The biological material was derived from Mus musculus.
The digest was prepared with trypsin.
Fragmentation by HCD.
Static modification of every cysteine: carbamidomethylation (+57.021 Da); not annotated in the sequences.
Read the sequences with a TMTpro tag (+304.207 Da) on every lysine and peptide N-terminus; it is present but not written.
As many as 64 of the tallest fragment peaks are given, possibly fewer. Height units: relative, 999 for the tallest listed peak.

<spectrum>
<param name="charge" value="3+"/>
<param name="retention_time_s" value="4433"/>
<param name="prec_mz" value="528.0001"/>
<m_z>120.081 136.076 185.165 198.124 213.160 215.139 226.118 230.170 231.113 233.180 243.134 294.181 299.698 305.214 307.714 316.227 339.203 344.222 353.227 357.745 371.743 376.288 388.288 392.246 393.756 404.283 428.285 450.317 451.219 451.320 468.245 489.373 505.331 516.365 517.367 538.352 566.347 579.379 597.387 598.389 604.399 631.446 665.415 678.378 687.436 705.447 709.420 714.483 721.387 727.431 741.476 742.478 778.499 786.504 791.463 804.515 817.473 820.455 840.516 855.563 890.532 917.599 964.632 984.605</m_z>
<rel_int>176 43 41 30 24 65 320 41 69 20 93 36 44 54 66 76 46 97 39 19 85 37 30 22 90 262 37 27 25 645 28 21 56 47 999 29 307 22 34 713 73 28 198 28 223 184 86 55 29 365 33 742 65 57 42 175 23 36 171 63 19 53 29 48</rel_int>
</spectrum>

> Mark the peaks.
451.320 (y1+ +K) | 598.389 (y2+ +F) | 299.698 (y2++) | 727.431 (y3+ +E) | 840.516 (y4+ +L) | 404.283 (b1+ +V) | 517.367 (b2+ +L) | 742.478 (b4+ +PQ) | 855.563 (b5+ +L) | 984.605 (b6+ +E) | 709.420 (y3-H2O+) | 376.288 (a1+) | 489.373 (a2+) | 714.483 (a4+) | 198.124 (internal PQ-CO) | 215.139 (internal LE-CO) | 226.118 (internal PQ) | 243.134 (internal LE) | 339.203 (internal LPQ) | 468.245 (internal PQLE) | 120.081 (imm. F) | 305.214 (tag ion)

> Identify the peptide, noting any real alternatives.
1) VLPQLEFK | 99%

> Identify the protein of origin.
Sister chromatid cohesion protein PDS5 homolog B (Pds5b, Q4VA53), residues 273 to 280.

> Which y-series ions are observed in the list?
y1, y2, y3 and y4.